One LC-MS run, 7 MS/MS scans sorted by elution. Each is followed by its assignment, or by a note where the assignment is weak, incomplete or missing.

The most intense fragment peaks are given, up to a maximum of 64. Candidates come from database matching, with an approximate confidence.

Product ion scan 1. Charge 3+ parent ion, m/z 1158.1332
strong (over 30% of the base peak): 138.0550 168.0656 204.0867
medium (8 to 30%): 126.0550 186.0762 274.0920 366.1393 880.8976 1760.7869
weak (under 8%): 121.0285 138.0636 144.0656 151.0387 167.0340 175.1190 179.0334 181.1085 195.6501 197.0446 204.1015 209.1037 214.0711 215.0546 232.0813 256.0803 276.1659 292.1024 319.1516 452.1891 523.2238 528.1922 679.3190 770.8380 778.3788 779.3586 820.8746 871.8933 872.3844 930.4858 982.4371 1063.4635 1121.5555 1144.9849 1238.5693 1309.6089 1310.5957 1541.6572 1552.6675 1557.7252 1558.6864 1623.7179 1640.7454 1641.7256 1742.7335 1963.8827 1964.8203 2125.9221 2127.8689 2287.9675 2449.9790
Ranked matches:
#1 HAQDAGVVC(cam)TN(HexNAc4Hex5NeuAc1)ETR as its M+1 isotope (probable, 90%)
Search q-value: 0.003
Marked peaks:
- ox HexNAc fragment, 138.06
- ox HexNAc, 204.09
- ox HexNAc-2H2O, 168.07
- ox HexHexNAc, 366.14
- Y1, 1760.79
- ox HexNAc-H2O, 186.08
- ox NeuAc-H2O, 274.09
- Y1++, 880.90
- b2, 209.10
- ox NeuAc, 292.10
- ox HexNAc fragment, 144.07
- Y2++, 982.44
- Y4, 2287.97
- Y3, 2125.92
- b4, 452.19
- Y0++, 779.36
- Y3++, 1063.46
- b7, 679.32
- Y0, 1557.73
- b3-H2O, 319.15
- Y2, 1963.88
- b5, 523.22
- a2, 181.11
- b8, 778.38
- y2, 276.17
- y1, 175.12
- ox Hex2HexNAc, 528.19

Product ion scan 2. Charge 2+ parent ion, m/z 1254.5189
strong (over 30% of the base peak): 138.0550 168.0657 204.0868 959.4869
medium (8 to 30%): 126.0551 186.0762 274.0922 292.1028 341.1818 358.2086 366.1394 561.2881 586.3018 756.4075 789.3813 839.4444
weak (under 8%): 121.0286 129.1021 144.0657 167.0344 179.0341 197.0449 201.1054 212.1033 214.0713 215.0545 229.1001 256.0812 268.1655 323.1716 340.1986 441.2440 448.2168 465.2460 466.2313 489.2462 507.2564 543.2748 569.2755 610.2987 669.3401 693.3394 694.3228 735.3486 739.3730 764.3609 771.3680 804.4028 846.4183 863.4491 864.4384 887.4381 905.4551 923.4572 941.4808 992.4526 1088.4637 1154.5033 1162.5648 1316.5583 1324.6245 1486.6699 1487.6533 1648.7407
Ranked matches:
#1 GIPMPN(HexNAc4Hex4NeuAc1)K (probable, 90%)
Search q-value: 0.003
Marked peaks:
- ox HexNAc, 204.09
- ox HexNAc fragment, 138.06
- ox HexNAc-2H2O, 168.07
- Y1, 959.49
- ox NeuAc-H2O, 274.09
- Y0, 756.41
- ox HexHexNAc, 366.14
- ox HexNAc-H2O, 186.08
- y3, 358.21
- y5, 586.30
- y3-NH3, 341.18
- ox NeuAc, 292.10
- ox HexNAc fragment, 144.07
- y5-NH3, 569.28
- Y4, 1486.67
- Y3, 1324.62
- Y2, 1162.56
- y1-H2O, 129.10
- y3-H2O, 340.20
- int. PN, 212.10
- b3, 268.17
- int. PM, 229.10
- y4, 489.25
- int. PM-CO, 201.11
- b6, 610.30

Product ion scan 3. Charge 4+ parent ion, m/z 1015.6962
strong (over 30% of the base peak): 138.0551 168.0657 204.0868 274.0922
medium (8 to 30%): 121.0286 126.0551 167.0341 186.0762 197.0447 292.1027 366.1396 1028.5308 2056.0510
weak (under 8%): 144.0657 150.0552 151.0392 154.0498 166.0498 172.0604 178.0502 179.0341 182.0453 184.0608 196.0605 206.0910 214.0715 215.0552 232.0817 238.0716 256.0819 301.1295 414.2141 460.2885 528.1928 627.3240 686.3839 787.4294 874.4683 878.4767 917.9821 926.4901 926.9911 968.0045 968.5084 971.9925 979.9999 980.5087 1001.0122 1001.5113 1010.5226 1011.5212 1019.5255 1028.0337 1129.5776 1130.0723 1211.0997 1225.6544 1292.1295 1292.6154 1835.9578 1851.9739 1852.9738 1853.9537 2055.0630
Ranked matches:
#1 YHLNVTLHSTPEANKK carrying about 2206 Da of N-glycan of unsettled composition, taking the precursor as the M+2 isotope peak (probable, 90%)
Marked peaks:
- ox HexNAc fragment, 138.06
- ox HexNAc, 204.09
- ox HexNAc-2H2O, 168.07
- ox NeuAc-H2O, 274.09
- ox HexHexNAc, 366.14
- ox HexNAc-H2O, 186.08
- Y1++ iso1, 1028.53
- ox NeuAc, 292.10
- Y1 iso1, 2056.05
- Y1++, 1028.03
- ox HexNAc fragment, 144.07
- Y0++ iso1, 926.99
- b2, 301.13
- Y1, 2055.06
- Y0++, 926.49
- y6, 686.38
- Y2++ iso1, 1130.07
- y9, 1011.52
- Y0 iso1, 1852.97
- y11, 1225.65
- b3, 414.21
- Y0, 1851.97
- y8, 874.47
- Y2++, 1129.58
- y4, 460.29
- ox Hex2HexNAc, 528.19
- b5, 627.32
- y7, 787.43

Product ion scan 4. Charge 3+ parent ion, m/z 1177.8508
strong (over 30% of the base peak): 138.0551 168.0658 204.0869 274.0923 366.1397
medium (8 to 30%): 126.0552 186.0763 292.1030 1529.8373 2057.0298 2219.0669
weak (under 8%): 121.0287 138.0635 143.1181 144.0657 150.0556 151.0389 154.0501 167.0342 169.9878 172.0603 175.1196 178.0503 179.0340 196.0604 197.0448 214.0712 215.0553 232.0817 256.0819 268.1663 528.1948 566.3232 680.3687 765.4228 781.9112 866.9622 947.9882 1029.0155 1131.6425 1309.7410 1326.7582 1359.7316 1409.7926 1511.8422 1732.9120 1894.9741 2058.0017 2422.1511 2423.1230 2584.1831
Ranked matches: no peptide assigned

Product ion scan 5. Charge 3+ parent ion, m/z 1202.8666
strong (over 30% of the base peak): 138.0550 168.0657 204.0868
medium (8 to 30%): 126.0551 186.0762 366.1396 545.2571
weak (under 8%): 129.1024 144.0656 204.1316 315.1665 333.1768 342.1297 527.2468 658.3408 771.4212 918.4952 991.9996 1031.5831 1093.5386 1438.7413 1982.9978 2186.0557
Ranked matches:
#1 MDYKGN(HexNAc4Hex5)ATALFLLPDEGK as its M+1 isotope (probable, 90%)
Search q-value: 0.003
Marked peaks:
- ox HexNAc fragment, 138.06
- ox HexNAc-2H2O, 168.07
- ox HexNAc, 204.09
- ox HexHexNAc, 366.14
- ox HexNAc-H2O, 186.08
- y5, 545.26
- ox HexNAc fragment, 144.07
- y6, 658.34
- Y1, 2186.06
- y3, 333.18
- y8, 918.50
- b13, 1438.74
- y1-H2O, 129.10
- y3-H2O, 315.17
- Y0, 1983.00
- y5-H2O, 527.25
- Y0++, 992.00
- Y1++, 1093.54
- y7, 771.42
- y2, 204.13
- int. PDE, 342.13
- y9, 1031.58

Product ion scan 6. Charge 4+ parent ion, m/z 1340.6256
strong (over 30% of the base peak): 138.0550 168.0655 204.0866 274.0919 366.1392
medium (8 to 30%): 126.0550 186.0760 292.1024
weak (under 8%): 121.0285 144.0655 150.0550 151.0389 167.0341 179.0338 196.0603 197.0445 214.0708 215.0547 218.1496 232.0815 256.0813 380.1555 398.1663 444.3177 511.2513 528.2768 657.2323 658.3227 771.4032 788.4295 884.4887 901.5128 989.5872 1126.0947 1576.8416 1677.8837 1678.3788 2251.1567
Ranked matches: no confident match

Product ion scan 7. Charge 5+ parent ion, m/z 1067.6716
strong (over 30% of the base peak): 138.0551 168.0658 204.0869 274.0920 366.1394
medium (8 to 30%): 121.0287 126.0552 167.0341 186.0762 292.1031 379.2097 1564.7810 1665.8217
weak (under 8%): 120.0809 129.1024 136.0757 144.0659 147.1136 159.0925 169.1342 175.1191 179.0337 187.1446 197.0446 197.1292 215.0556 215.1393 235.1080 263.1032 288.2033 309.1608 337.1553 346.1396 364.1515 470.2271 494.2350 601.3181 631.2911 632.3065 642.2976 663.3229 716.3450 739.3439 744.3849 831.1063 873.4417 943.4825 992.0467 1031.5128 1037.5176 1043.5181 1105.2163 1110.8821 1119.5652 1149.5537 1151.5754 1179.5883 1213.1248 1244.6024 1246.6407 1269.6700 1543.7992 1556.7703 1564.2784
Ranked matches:
#1 GDTHTQVLEGLKFN(HexNAc4Hex5NeuAc2)LTETAEAQIHDGFR as its M+2 isotope (probable, 90%)
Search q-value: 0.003
Marked peaks:
- ox HexNAc fragment, 138.06
- ox HexNAc, 204.09
- ox HexNAc-2H2O, 168.07
- ox NeuAc-H2O, 274.09
- ox HexHexNAc, 366.14
- ox HexNAc-H2O, 186.08
- Y1++, 1665.82
- y3, 379.21
- ox NeuAc, 292.10
- Y0++ iso1, 1564.78
- ox HexNAc fragment, 144.07
- imm(F), 120.08
- Y1+++, 1110.88
- y1, 175.12
- y5, 631.29
- y4, 494.24
- int. LT, 215.14
- y8, 943.48
- int. LT-CO, 187.14
- y11, 1244.60
- y6, 744.38
- Y0++, 1564.28
- b11, 1151.58
- b7, 739.34
- int. LT-H2O, 197.13
- b21-H2O++, 1119.57

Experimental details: Proteins were proteolysed with trypsin. Instrument: Q Exactive (fragmentation by HCD).